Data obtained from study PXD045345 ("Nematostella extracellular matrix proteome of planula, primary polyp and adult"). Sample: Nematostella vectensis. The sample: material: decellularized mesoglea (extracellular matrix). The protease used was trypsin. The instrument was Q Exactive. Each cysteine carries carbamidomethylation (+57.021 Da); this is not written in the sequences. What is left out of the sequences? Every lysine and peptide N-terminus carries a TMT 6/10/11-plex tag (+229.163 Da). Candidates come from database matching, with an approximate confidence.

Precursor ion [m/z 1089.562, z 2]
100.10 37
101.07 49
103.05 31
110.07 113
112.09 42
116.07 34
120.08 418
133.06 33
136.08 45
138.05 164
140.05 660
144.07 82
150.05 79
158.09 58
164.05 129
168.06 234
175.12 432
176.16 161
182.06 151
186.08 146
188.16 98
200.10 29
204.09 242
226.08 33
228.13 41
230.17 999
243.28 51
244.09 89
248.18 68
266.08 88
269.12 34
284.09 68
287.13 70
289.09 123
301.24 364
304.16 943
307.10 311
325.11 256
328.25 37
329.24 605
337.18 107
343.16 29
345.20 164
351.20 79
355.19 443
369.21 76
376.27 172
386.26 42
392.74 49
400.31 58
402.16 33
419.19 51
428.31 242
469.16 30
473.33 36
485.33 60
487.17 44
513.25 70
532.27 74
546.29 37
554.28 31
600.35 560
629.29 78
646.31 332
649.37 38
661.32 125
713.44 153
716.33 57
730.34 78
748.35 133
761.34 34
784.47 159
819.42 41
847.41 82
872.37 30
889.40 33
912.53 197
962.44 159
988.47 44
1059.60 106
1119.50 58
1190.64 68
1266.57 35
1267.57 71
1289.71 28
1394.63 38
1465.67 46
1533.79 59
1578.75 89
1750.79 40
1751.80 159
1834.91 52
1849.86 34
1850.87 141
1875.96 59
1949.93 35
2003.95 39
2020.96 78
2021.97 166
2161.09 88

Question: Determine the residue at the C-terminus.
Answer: Arginine (R).

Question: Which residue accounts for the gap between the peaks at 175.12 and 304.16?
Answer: gap=129.04; residue=glutamate (E); residue mass=129.04

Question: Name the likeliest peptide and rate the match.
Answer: VVGDLAQFMVQN(deam)NLDER (98%)

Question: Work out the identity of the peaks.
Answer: cleaved tag (230.17), y2 (304.16), b1 (329.24), b4 (600.35), y1 (175.12), immonium F (120.08), a1 (301.24), y5 (646.31), b2 (428.31), b7 (912.53), b6 (784.47), b5 (713.44), b8 (1059.60), internal-QN(deam) (244.09), y13 (1578.75), y5-NH3 (629.29), y4 (532.27), y2-NH3 (287.13), b9 (1190.64), b3 (485.33), y1-NH3 (158.09), y9 (1119.50), a2 (400.31), y3 (419.19), immonium Q (101.07), y12 (1465.67), y8 (988.47), immonium R-NH3 (112.09), internal-VQ (228.13), y15 (1750.79), y11 (1394.63), y10 (1266.57), y6 (761.34), y16 (1849.86), y3-NH3 (402.16), y7 (889.40), y7-NH3 (872.37), internal-VQN(deam) (343.16), internal-AQ (200.10), b10 (1289.71)

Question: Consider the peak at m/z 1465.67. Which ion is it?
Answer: mz=1465.67; ion=y12; description=the last 12 residues (AQFMVQNNLDER), charge 1+

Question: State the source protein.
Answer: Pyruvate carboxylase (NEMVEDRAFT_v1g159334, A7RIZ0), residues 871 to 887.